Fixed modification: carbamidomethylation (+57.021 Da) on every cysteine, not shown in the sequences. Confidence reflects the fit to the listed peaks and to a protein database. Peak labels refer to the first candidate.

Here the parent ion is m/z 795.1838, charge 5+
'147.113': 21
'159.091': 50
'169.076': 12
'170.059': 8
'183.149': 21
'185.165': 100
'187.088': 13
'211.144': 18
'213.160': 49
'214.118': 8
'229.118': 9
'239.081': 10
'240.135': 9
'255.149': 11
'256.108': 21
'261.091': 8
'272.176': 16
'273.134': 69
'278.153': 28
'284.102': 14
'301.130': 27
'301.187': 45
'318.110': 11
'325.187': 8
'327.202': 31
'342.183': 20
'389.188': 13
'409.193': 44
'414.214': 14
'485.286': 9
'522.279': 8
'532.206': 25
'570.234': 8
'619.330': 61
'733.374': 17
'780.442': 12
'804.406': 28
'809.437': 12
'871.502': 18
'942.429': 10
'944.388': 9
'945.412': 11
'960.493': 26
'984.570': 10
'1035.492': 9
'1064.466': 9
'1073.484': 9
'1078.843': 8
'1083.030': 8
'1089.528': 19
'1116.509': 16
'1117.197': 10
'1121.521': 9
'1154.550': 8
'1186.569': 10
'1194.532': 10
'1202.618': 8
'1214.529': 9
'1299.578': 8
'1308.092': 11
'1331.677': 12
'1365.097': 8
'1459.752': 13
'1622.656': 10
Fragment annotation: 147.113 = y1 +K, 278.153 = y2 +M, 409.193 = y3 +M, 522.279 = y4 +I, 619.330 = y5 +P, 733.374 = y6 +N, 804.406 = y7 +A, 960.493 = y9 +GV, 1089.528 = y10 +E, 1202.618 = y11 +L, 1331.677 = y12 +E, 1459.752 = y13 +K, 213.160 = b2 +IV, 327.202 = b3 +N, 185.165 = a2, 183.149 = int PI-CO, 211.144 = int PI, 214.118 = int VN, 229.118 = int LD, 273.134 = int NW-CO, 301.130 = int NW, 325.187 = int NPI, 342.183 = int PIM, 414.214 = int NWL, 159.091 = immonium W
Leading candidate: IVNWLDENQQATREEYEEHQKELEGVANPIMMK
Match confidence: highly likely
PTMs: none
Theoretical neutral mass: 3970.8830 Da
Share of listed intensity explained: 60%
Bonds covered: 14 of 32
Taxon: Madurella mycetomatis
Measured neutral mass: 3970.883 Da

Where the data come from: The sample was sourced from Madurella mycetomatis. Experimental condition: strain: MM55; material: mycelia; treatment: iron limitation; time: 7 days; medium: iron-deplete yeast nitrogen base with glucose and glutamine, pH 6.5; extract: SDS lysate, FASP tryptic digest. Protease: trypsin. Spectra were recorded on Q Exactive using HCD fragmentation.